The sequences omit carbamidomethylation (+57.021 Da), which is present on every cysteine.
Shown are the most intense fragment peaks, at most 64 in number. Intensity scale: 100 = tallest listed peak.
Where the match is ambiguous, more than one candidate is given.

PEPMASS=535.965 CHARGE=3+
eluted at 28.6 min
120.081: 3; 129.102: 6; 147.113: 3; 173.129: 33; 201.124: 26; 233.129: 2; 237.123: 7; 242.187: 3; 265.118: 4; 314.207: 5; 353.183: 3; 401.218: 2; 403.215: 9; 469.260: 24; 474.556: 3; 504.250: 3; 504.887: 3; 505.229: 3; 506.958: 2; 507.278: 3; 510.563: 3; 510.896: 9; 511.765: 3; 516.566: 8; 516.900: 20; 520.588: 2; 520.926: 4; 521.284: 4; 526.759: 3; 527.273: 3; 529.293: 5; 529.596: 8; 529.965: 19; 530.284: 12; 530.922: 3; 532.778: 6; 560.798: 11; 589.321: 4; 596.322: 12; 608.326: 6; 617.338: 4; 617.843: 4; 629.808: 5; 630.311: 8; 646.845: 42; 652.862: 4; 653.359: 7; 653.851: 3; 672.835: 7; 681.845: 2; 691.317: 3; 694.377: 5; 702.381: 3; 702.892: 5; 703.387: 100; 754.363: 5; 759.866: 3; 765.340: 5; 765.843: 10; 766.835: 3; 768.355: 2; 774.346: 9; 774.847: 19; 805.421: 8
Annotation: 129.102 y1-18 | 147.113 y1 | 173.129 a2 | 201.124 b2 | 314.207 b3 | 469.260 y12^3 | 506.958 y13^3 | 529.965 parent-18^3 | 596.322 y10^2 | 646.845 y11^2 | 694.377 y12-18^2 | 703.387 y12^2
Best hit: SILTSKPACMLTRK - 90%
Modifications: only the fixed ones | Theoretical neutral mass: 1604.8742 Da | Backbone bonds with an ion: 5 of 13 | Observed mass: 1604.873 Da

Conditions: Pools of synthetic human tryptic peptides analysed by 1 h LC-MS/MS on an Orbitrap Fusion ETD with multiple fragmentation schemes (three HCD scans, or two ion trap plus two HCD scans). Conditions of this sample: run type: standard. Frag. method: HCD. Sample: chemically synthesised peptides.